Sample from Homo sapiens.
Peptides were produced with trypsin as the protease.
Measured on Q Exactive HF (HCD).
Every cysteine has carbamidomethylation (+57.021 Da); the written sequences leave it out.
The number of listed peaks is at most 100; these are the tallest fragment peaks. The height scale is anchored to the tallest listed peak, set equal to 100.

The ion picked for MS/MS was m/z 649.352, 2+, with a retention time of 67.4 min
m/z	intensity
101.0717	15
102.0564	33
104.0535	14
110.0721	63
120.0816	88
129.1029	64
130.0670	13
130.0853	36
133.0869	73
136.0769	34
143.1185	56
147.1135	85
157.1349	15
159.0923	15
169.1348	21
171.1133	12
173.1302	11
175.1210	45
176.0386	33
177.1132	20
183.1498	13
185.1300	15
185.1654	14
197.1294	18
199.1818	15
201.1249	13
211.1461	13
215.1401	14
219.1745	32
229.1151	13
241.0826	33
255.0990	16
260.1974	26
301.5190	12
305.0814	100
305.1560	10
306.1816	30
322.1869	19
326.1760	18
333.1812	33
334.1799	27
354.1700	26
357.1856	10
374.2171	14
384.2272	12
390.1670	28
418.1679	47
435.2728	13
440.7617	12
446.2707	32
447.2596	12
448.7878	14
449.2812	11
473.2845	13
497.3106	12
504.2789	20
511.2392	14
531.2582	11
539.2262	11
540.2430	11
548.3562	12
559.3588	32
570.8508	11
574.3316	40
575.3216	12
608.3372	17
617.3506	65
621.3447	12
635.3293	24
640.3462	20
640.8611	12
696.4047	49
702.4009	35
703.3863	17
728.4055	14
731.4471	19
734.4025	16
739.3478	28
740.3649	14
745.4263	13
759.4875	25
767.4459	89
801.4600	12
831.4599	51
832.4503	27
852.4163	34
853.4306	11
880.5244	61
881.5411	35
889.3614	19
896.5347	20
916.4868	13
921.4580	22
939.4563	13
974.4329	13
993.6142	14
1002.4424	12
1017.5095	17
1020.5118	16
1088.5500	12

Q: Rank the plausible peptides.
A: [+27.9949]-M[+15.9949]ELLAHLLGEK - 90%

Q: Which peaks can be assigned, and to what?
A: b2 at 305.08; y7 at 767.45; y1 at 147.11; precursor-CH4SO++ at 617.35; y1-H2O at 129.10; Imm-H at 110.07; y8 at 880.52; y6 at 696.40; b3 at 418.17; y1-NH3 at 130.09; b7 at 852.42; b1 at 176.04; Imm-E at 102.06; b2-CH4SO at 241.08; y3 at 333.18; b6 at 739.35; a3 at 390.17; b3-CH4SO at 354.17; precursor-H2O++ at 640.35; LAH internal at 322.19; y9 at 993.61; Imm-M at 104.05; LLAH internal at 435.27; y9++ at 497.31; y8++ at 440.76; y7++ at 384.23; b4 at 531.26

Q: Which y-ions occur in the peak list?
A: y1, y3, y6, y7, y8 and y9.

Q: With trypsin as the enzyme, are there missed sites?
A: None were missed.

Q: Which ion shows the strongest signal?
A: m/z 305.0814 is labelled b2, which refers to the first 2 residues (ME), charge 1+.

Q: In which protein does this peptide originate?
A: Glutathione S-transferase kappa 1 (GSTK1, Q9Y2Q3), residues 203 to 213.